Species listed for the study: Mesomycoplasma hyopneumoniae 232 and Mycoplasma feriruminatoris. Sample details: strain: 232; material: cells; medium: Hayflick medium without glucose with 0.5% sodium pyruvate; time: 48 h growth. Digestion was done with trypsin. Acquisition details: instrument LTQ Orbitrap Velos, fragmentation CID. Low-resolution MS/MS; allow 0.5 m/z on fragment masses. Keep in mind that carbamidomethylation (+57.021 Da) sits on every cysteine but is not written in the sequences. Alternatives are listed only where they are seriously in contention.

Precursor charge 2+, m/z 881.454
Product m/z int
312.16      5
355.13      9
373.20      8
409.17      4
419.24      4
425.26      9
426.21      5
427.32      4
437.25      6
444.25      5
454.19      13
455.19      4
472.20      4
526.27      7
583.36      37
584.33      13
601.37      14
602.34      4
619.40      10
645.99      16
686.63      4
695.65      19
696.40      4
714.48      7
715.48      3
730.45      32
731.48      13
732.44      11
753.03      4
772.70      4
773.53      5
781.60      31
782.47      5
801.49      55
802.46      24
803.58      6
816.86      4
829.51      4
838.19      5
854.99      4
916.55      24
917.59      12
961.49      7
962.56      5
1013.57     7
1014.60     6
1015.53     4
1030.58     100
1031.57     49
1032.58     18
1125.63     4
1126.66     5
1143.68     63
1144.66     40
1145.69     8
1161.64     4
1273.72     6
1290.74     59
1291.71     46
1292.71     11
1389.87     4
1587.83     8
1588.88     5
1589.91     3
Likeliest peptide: SLGDVFINDAFGTLHR
Reliability: secure
Modifications: none | Formula: C79H120N22O24 | Theoretical neutral mass: 1760.8846 Da | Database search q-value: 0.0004 | From protein: Phosphoglycerate kinase (pgk, Q7WZ28) | Protein positions: 146-161 | Taxon: Mesomycoplasma hyopneumoniae | Termini: one end was not made by the enzyme | Order not shown by the fragments: none
Matched peaks:
m/z 1030.58: y9
m/z 1143.68: y10
m/z 1290.74: y11
m/z 801.49: y7
m/z 1031.57: y9 iso1
m/z 1291.71: y11 iso1
m/z 1144.66: y10 iso1
m/z 583.36: y5
m/z 730.45: y6
m/z 781.60: y14++
m/z 916.55: y8
m/z 802.46: y7 iso1
m/z 695.65: y12++
m/z 1032.58: b10
m/z 645.99: y11++
m/z 601.37: b6-H2O
m/z 584.33: y5 iso1
m/z 731.48: y6 iso1
m/z 454.19: b5-H2O
m/z 917.59: y8 iso1
m/z 732.44: b7
m/z 619.40: b6
m/z 425.26: y3
m/z 355.13: b4-H2O
m/z 373.20: b4
m/z 1587.83: b15
m/z 526.27: y4
m/z 1013.57: y9-NH3
m/z 714.48: b7-H2O
m/z 961.49: b9
m/z 1273.72: y11-NH3
m/z 838.19: y15++
m/z 312.16: y2
m/z 1126.66: y10-NH3
m/z 444.25: a5
m/z 1588.88: b15 iso1
m/z 962.56: b9 iso1
m/z 472.20: b5
m/z 1125.63: y10-H2O
m/z 1389.87: y12
m/z 753.03: y13++
m/z 1161.64: b11-H2O
m/z 455.19: b5-H2O iso1
m/z 829.51: b8-NH3